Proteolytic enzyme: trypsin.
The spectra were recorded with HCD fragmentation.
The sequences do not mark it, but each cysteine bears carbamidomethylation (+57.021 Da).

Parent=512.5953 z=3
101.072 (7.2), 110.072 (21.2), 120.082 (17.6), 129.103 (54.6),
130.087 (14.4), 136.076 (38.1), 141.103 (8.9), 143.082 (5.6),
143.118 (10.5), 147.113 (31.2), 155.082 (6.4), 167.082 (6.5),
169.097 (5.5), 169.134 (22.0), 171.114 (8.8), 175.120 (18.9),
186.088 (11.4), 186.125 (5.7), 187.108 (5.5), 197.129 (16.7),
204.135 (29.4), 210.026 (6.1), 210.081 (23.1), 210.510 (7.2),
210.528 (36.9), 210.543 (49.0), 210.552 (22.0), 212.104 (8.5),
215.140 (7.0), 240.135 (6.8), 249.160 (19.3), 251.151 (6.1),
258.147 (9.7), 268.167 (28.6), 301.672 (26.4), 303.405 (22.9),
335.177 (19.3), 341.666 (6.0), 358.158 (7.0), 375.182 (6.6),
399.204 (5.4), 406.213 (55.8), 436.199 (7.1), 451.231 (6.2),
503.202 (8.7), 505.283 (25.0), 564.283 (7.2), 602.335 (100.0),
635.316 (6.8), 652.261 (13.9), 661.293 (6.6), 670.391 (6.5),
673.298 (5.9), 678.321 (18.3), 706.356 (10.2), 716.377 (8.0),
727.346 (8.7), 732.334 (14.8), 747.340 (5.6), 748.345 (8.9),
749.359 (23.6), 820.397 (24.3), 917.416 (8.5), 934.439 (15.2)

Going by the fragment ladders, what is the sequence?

The 3+ precursor ion, m/z 512.5953, has neutral mass 1534.764 Da.

In the y series, reading runs from the C-terminus and begins at water plus a proton (19.018):
y1 147.113: +128.095 = K
y2 204.135: +57.022 = G
y3 335.177: +131.042 = M
y4 406.213: +71.036 = A
y5 505.283: +99.070 = V
y6 602.335: +97.052 = P
y7 716.377: +114.042 = N
The last y ion falls 819.39 short of MH+, which corresponds to unidentified residues

Starting from a proton (1.007), the b series reads from the N-terminus:
b2 212.104: +211.097 = a mass that would fit N + P
b4 436.199: +224.095 = a mass that would fit H + S
b6 678.321: +242.122 = a mass that would fit E + L/I, or K + N
b7 749.359: +71.038 = A
b8 820.397: +71.038 = A
b9 934.439: +114.042 = N

Partial sequence: (211.097 Da)(224.095 Da)(242.122 Da)AANPVAMGK.

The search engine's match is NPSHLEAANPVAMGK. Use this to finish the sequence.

NP accounts for the 211.097 gap (calc. 211.096).
SH accounts for the 224.095 gap (calc. 224.091).
LE accounts for the 242.122 gap (calc. 242.127).
Its calculated mass is 1534.756 Da, and the precursor gives 1534.764.

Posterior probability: 99%
Ions assigned: y1 +K 147.11; y2 +G 204.14; y3 +M 335.18; y4 +A 406.21; y5 +V 505.28; y6 +P 602.34; y6^2 301.67; y7 +N 716.38; b2 +NP 212.10; b4 +SH 436.20; b6 +LE 678.32; b7 +A 749.36; b7^2 375.18; b8 +A 820.40; b9 +N 934.44; y1-H2O 129.10; y1-NH3 130.09; y2-H2O 186.13; y2-NH3 187.11; b6-NH3 661.29; b7-NH3 732.33; b9-NH3 917.42; AA internal 143.08; VA-CO internal 143.12; PV-CO internal 169.13; VA internal 171.11; AN internal 186.09; PV internal 197.13; HL internal 251.15; PVA internal 268.17; PVAM internal 399.20; HLEA internal 451.23; PSHLE internal 564.28; PSHLEA internal 635.32; immonium H 110.07